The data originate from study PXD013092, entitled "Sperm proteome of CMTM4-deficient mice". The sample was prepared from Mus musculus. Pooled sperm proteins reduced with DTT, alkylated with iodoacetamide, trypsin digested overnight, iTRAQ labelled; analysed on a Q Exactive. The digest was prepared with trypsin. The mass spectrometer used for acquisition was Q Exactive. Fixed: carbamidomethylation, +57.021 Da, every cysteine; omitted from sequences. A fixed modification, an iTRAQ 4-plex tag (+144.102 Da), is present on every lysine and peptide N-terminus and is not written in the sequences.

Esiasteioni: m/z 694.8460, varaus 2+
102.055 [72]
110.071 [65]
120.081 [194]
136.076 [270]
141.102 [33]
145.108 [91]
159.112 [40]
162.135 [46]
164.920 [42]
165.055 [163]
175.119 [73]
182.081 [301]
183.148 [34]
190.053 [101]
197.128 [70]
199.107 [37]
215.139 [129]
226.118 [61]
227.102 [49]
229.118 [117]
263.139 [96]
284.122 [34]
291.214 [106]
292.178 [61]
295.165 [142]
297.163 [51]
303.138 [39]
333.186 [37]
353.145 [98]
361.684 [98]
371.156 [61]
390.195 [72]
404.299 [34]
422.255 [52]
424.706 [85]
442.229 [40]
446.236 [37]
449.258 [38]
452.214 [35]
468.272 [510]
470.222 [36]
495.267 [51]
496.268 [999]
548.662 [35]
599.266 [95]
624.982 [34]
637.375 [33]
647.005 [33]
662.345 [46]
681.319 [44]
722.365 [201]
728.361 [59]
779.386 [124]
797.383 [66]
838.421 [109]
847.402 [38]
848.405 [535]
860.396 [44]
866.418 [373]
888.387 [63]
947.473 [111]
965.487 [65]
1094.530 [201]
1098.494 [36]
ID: FGFPEGSVELY
Confidence: confident
Formula: C64[13C]3H93N12[15N]O19
Mass error: -0.5 ppm
Bond coverage: 8 of 10
Source protein: Small ribosomal subunit protein uS3 (Rps3, P62908)
Neutral mass: 1387.677 Da
Termini: one end was not made by the enzyme
Order not fixed by the main ion series: G2-F3, P4-E5
Fragment annotation:
imm. E	102.055
imm. F	120.081
imm. Y	136.076
tag ion	145.108
y1	182.081
internal PE-CO	199.107
internal PE	227.102
internal VE	229.118
internal PEG	284.122
b1	292.178
y2	295.165
internal PEGS	371.156
a3	468.272
internal PEGSV	470.222
b3	496.268
internal PEGSVE	599.266
b5	722.365
b6	779.386
a7	838.421
b7-H2O	848.405
b7	866.418
b8-H2O	947.473
b8	965.487
b9	1094.530